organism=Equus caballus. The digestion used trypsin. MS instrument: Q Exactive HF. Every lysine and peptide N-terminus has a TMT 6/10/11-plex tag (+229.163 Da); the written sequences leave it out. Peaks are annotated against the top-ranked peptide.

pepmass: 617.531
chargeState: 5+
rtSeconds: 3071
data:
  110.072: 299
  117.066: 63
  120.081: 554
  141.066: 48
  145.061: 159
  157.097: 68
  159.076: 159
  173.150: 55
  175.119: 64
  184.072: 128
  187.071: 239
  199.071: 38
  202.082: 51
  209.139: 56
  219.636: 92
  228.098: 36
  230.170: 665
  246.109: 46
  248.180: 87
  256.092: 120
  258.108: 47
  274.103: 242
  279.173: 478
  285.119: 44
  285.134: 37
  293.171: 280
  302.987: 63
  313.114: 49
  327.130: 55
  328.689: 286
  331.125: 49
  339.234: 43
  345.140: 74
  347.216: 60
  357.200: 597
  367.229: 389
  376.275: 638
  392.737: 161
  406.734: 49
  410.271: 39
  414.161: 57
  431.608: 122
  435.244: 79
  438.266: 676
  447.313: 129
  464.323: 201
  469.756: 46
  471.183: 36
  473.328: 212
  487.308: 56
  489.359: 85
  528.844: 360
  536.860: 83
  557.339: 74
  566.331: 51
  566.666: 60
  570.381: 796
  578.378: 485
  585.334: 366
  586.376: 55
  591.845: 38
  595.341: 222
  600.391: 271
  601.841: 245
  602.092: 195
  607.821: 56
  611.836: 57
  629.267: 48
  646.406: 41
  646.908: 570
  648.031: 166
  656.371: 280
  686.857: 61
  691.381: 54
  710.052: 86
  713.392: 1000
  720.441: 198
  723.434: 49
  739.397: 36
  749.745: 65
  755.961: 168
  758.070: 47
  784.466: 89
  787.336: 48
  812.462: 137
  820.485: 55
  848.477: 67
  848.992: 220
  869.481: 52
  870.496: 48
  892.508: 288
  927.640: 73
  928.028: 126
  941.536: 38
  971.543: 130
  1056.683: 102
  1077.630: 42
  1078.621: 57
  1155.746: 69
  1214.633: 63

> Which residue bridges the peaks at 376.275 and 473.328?
The distance between the peaks is 97.053, which fits the residue mass of proline (P), 97.053.

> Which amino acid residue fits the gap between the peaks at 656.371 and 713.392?
The gap is 57.021, which matches glycine (G), residue mass 57.021.

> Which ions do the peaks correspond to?
* 110.072 = immonium H
* 117.066 = int(GS-CO)
* 120.081 = immonium F
* 141.066 = int(SA-H2O)
* 145.061 = int(GS)
* 157.097 = int(GV)
* 159.076 = int(SA)
* 184.072 = int(GSG-H2O)
* 187.071 = int(GE)
* 202.082 = int(GSG)
* 219.636 = b(2)²⁺
* 228.098 = int(SAS-H2O)
* 230.170 = whole tag
* 246.109 = int(SAS)
* 256.092 = int(SGE-H2O)
* 258.108 = int(GEA)
* 274.103 = int(SGE)
* 285.134 = int(FH)
* 293.171 = b(3)²⁺
* 328.689 = b(4)²⁺
* 331.125 = int(GSGE)
* 339.234 = a(1)
* 345.140 = int(GESA)
* 357.200 = b(5)²⁺
* 367.229 = b(1)
* 376.275 = y(1)
* 406.734 = b(6)²⁺
* 410.271 = a(2)
* 431.608 = y(7)³⁺
* 435.244 = b(7)²⁺
* 438.266 = b(2)
* 464.323 = y(4)²⁺
* 469.756 = b(8)-H2O²⁺
* 473.328 = y(2)
* 487.308 = int(EK)
* 528.844 = y(5)²⁺
* 557.339 = a(3)
* 566.331 = y(11)³⁺
* 566.666 = y(11)³⁺ iso1
* 570.381 = y(3)
* 578.378 = y(6)²⁺
* 585.334 = b(3)
* 586.376 = int(VEK)
* 595.341 = y(12)³⁺
* 646.908 = y(7)²⁺
* 648.031 = y(14)³⁺
* 656.371 = b(4)
* 710.052 = y(16)³⁺
* 713.392 = b(5)
* 720.441 = y(8)²⁺
* 723.434 = int(HVEK)
* 755.961 = y(9)²⁺
* 758.070 = y(18)³⁺
* 784.466 = a(6)
* 812.462 = b(6)
* 820.485 = y(10)²⁺
* 848.992 = y(11)²⁺
* 869.481 = b(7)
* 892.508 = y(12)²⁺
* 927.640 = y(4)
* 928.028 = y(13)²⁺
* 971.543 = y(14)²⁺
* 1056.683 = y(5)
* 1155.746 = y(6)

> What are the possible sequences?
  HAFAGVGSGESASGEAFHVEKPPK (prob. 99%)

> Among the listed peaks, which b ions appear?
b1, b2, b3, b4, b5, b6 and b7.

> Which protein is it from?
Alpha-2-HS-glycoprotein (AHSG, A0A5F5Q0V8), residues 314 to 337.

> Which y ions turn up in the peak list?
y1, y2, y3, y4, y5, y6, y7, y8, y9, y10, y11, y12, y13, y14, y16 and y18.

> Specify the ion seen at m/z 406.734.
The annotation at m/z 406.734 is b(6)²⁺, which stands for the first 6 residues (HAFAGV), charge 2+.